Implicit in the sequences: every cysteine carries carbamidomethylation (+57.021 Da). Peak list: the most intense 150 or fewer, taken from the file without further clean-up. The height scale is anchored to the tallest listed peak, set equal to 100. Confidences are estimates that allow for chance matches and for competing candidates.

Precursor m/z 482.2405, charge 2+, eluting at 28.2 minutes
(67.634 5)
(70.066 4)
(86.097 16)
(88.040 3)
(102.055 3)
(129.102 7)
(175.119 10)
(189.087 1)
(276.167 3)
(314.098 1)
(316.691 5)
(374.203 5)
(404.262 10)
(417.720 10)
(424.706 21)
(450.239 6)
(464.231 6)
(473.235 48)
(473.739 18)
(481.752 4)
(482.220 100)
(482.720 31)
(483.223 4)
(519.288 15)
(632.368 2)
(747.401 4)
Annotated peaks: y1 (175.119); y2 (276.167); y3 (404.262); y4 (519.288); y5 (632.368); y5(2+) (316.691); y6 (747.401); y6(2+) (374.203); y7(2+) (417.720); b3-H2O (314.098); a1 (102.055); a2 (189.087); p-H2O(2+) (473.235); imm L/I (86.097); imm D (88.040); p-H2O(2+) iso1 (473.739)
Putative peptide: ESDLDKTR
Probability: 0.90
Chemical formula: C38H66N12O17
Mass error: -0.5 ppm
Explained intensity: 45%
Bonds covered: 7 of 7
Precursor neutral mass: 962.466 Da
Order not shown by the fragments: none

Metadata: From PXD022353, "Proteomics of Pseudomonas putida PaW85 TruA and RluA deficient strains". Source organism: Pseudomonas putida KT2440. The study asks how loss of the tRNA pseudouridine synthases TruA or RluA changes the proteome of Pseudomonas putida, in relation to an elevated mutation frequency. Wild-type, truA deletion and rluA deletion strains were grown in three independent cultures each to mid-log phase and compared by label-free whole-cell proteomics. Conditions of this sample: strain: PaW85 (KT2440 isogenic); material: whole cells; genotype: truA deletion; medium: M9 glucose + casamino acids; time: mid-log phase. Peptides were produced with trypsin as the protease. Source instrument: LTQ Orbitrap XL.